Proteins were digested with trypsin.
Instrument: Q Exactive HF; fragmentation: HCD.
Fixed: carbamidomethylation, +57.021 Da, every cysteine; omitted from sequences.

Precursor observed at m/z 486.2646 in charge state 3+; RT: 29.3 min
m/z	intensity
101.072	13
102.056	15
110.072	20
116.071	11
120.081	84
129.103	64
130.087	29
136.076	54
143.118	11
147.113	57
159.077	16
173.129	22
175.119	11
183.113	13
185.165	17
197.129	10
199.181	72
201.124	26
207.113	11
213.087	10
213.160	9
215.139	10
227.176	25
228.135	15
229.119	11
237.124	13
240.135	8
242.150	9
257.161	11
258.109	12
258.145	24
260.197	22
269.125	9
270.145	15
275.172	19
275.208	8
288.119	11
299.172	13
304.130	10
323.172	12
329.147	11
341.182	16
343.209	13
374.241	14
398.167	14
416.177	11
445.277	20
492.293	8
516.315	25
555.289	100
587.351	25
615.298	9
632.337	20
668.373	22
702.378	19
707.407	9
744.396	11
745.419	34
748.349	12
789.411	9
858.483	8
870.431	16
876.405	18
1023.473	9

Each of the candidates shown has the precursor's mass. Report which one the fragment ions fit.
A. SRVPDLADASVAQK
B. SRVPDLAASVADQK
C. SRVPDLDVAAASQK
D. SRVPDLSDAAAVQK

Answer: D
For the b and y ions, the match counts are 7 for A, 6 for B, 6 for C and 12 for D.

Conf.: 99%
Peak labels:
- y1, 147.113
- y2, 275.172
- y3, 374.241
- y4, 445.277
- y5, 516.315
- y6, 587.351
- y7, 702.378
- y8, 789.411
- b3, 343.209
- b5, 555.289
- b6, 668.373
- b8, 870.431
- y1-H2O, 129.103
- y1-NH3, 130.087
- y2-H2O, 257.161
- y2-NH3, 258.145
- internal AAV, 242.150
- internal DAA, 258.109
- internal AVQ, 299.172
- internal DAAA, 329.147
- immonium Q, 101.072